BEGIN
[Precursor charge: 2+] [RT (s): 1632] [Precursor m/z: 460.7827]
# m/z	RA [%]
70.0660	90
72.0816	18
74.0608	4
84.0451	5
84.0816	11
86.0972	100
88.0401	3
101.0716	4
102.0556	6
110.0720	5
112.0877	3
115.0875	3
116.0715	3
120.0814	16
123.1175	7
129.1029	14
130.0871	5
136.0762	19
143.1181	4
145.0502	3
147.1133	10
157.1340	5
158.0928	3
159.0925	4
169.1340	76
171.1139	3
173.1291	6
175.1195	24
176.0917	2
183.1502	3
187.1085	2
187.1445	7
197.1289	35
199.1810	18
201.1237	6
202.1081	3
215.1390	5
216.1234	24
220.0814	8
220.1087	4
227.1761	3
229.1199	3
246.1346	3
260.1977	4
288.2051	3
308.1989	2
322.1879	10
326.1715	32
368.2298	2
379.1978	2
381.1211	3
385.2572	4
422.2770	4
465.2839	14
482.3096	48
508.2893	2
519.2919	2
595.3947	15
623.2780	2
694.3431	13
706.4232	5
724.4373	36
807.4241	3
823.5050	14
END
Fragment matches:
70.0660: immonium P
72.0816: immonium V
84.0451: immonium E-18
86.0972: immonium L/I
102.0556: immonium E
112.0877: immonium R-17
158.0928: y1-17
169.1340: a2
175.1195: y1
197.1289: b2
201.1237: internal-VE-28
229.1199: internal-VE
288.2051: y2
308.1989: internal-IPP
326.1715: b3
368.2298: y3-17
385.2572: y3
465.2839: y4-17
482.3096: y4
595.3947: y5
706.4232: y6-18
724.4373: y6
823.5050: y7
Candidate peptides: {"PVEIPPIR": "very high"}
Mods: none
Calculated mass: 919.5491 Da
Matched intensity: 68%
Precursor neutral mass: 919.551 Da
Order not fixed by the main ion series: none

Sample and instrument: The enzyme used for digestion was trypsin. Setup: Q Exactive HF, HCD.